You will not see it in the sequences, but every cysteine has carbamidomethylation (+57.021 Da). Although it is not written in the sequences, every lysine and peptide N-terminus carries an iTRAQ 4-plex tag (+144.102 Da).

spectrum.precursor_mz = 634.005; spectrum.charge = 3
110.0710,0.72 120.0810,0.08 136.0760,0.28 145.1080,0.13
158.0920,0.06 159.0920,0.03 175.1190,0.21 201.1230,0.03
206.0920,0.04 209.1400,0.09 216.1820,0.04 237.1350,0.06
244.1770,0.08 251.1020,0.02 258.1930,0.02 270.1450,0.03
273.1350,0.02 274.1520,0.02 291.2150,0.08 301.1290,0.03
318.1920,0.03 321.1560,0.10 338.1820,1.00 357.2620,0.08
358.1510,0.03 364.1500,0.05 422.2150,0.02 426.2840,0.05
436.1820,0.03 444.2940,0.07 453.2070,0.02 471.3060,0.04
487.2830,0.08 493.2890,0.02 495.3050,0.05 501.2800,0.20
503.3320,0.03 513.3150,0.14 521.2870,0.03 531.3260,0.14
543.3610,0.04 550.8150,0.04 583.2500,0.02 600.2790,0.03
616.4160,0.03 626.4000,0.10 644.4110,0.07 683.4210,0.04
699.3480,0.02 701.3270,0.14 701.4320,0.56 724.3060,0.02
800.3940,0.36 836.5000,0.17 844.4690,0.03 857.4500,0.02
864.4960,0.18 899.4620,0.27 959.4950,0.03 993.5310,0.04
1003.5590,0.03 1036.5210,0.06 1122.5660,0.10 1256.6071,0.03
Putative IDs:
- VLSSLGYHVVTFDYR (99%)
Modifications: only the fixed ones
Molecular formula: C86[13C]3H134N21[15N]O24
Explained intensity: 87%
Backbone bonds with an ion: 14 of 14
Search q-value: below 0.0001
Source protein: Lysophosphatidylserine lipase ABHD12 (Abhd12, Q99LR1)
Species: Mus musculus
Fragment assignments:
mz,ion
175.12,y1
338.18,y2
453.21,y3
600.28,y4
701.33,y5
800.39,y6
899.46,y7
1036.52,y8
1256.61,y10
244.18,b1
357.26,b2
444.29,b3
531.33,b4
644.41,b5
701.43,b6
864.50,b7
501.28,b8^2
550.82,b9^2
158.09,y1-NH3
321.16,y2-NH3
436.18,y3-NH3
583.25,y4-NH3
426.28,b3-H2O
513.32,b4-H2O
626.40,b5-H2O
683.42,b6-H2O
216.18,a1
503.33,a4
616.42,a5
836.50,a7
201.12,int(LS)
209.14,int(HV-CO)
237.14,int(HV)
273.14,int(YH-CO)
301.13,int(YH)
358.15,int(GYH)
364.15,int(TFD)
110.07,imm(H)
120.08,imm(F)
136.08,imm(Y)
145.11,whole tag

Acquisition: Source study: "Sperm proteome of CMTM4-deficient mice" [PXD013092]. The sample originates from Mus musculus. Experimental condition: material: sperm; itraq mix: Cmtm4 knockout and wild type. Enzyme: trypsin. Instrument = Q Exactive.